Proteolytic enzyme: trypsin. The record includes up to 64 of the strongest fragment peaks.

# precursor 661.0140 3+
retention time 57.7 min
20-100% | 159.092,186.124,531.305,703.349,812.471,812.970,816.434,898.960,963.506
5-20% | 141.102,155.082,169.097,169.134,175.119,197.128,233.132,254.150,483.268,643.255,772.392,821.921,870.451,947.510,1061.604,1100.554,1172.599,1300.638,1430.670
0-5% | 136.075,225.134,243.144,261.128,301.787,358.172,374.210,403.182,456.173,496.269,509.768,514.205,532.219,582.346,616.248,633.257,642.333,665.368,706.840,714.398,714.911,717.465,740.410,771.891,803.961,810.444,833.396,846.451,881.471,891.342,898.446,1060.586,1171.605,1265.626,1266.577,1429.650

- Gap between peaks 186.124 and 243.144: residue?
  Spacing 57.020 -> glycine (G), residue mass 57.021.

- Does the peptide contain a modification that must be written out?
  No reportable modification.

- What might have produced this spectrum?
  GKGPVIEEAHFLGDGLWR, 0.99

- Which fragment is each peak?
  - y1, 175.119
- y4, 531.305
- y6, 703.349
- y7, 816.434
- y8, 963.506
- y9, 1100.554
- y10, 1171.605
- y11, 1300.638
- y13 2+, 771.891
- y16 2+, 898.446
- b2, 186.124
- b3, 243.144
- b8, 810.444
- b9, 881.471
- b10 2+, 509.768
- y12-NH3 2+, 706.840
- b2-NH3, 169.097
- b3-H2O, 225.134
- int. GPV, 254.150
- imm W, 159.092

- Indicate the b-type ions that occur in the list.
  b2, b3, b8, b9 and b10.

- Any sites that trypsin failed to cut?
  Cleavage did not occur after K2; the total is 1.

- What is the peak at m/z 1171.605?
  The identity of the m/z 1171.605 peak is y10: the last 10 residues (AHFLGDGLWR), charge 1+.